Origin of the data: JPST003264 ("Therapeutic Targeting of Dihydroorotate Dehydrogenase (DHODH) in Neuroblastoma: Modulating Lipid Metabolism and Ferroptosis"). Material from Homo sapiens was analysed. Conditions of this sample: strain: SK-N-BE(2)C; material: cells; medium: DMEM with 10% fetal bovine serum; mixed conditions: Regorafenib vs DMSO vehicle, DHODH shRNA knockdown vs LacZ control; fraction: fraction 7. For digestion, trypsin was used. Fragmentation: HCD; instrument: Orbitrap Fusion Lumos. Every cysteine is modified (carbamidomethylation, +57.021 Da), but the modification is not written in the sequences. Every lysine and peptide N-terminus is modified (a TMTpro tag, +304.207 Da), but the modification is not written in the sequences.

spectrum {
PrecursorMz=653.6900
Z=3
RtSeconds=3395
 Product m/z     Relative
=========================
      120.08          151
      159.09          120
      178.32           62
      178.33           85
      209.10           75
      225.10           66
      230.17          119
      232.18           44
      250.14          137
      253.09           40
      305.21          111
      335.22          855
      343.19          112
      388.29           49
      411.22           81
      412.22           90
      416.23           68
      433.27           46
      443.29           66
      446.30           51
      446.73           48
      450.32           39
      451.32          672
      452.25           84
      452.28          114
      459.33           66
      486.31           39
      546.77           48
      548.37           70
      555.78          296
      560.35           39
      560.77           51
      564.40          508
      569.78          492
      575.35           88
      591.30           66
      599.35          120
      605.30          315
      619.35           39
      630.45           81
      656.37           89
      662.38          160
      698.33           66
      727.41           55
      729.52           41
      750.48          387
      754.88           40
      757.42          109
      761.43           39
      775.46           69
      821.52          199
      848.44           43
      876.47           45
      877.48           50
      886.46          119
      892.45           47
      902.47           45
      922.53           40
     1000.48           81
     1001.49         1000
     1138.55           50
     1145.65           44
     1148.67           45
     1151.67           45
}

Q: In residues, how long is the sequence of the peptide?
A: 11 residues long.

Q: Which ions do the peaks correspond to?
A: 1001.49 -> b6 | 451.32 -> y1 | 564.40 -> y2 | 569.78 -> b7++ | 750.48 -> y3 | 605.30 -> b8++ | 821.52 -> y4 | 120.08 -> Imm-F | 159.09 -> Imm-W | 599.35 -> b2 | 886.46 -> b5 | 452.28 -> b1 | 305.21 -> intact tag | 757.42 -> b4 | 656.37 -> b3 | 209.10 -> internal HA | 698.33 -> b9++ | 225.10 -> internal DH-CO | 560.77 -> b7-H2O++ | 1138.55 -> b7 | 754.88 -> b10++ | 253.09 -> internal DH

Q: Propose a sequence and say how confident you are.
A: FFGTEDHAWIK
Posterior probability: 99%

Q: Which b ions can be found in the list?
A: b1, b2, b3, b4, b5, b6, b7, b8, b9 and b10.

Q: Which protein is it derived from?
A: Cytokine-like nuclear factor N-PAC (GLYR1, Q49A26), residues 46 to 56.